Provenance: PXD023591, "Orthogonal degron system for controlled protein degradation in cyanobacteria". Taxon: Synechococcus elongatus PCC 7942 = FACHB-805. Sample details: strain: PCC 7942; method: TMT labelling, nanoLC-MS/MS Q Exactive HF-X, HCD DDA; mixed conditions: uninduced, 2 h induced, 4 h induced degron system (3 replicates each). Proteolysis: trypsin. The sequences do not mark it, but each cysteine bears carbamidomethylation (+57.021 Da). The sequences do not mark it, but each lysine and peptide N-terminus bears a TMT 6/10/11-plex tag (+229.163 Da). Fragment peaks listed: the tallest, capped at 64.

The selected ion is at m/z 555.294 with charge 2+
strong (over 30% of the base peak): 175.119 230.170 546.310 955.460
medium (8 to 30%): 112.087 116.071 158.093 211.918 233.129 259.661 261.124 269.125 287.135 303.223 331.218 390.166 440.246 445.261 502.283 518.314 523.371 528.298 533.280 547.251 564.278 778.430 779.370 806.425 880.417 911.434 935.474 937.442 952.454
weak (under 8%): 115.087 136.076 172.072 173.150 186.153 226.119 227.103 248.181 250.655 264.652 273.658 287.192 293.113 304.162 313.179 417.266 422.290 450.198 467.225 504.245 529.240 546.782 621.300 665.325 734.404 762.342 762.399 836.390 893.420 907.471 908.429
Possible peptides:
1. TNTPYER [confident]
Modified residues: only the fixed ones | Formula: C45[13C]4H77N12[15N]O16 | Intensity explained: 58% | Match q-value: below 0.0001 | Precursor neutral mass: 1108.573 Da | Order not fixed by the main ion series: none
Marked peaks: 112.087 -> immonium R-NH3, 136.076 -> immonium Y, 158.093 -> y1-NH3, 175.119 -> y1, 230.170 -> tag ion, 233.129 -> PY-CO internal, 261.124 -> PY internal, 287.135 -> y2-NH3, 293.113 -> YE internal, 303.223 -> a1, 304.162 -> y2, 331.218 -> b1, 390.166 -> PYE internal, 417.266 -> a2, 445.261 -> b2, 450.198 -> y3-NH3, 467.225 -> y3, 518.314 -> a3, 528.298 -> b3-H2O, 546.310 -> b3, 546.782 -> prec-NH3 2+, 547.251 -> y4-NH3, 564.278 -> y4, 665.325 -> y5, 762.342 -> y6-NH3, 778.430 -> a5, 779.370 -> y6, 806.425 -> b5, 907.471 -> a6, 935.474 -> b6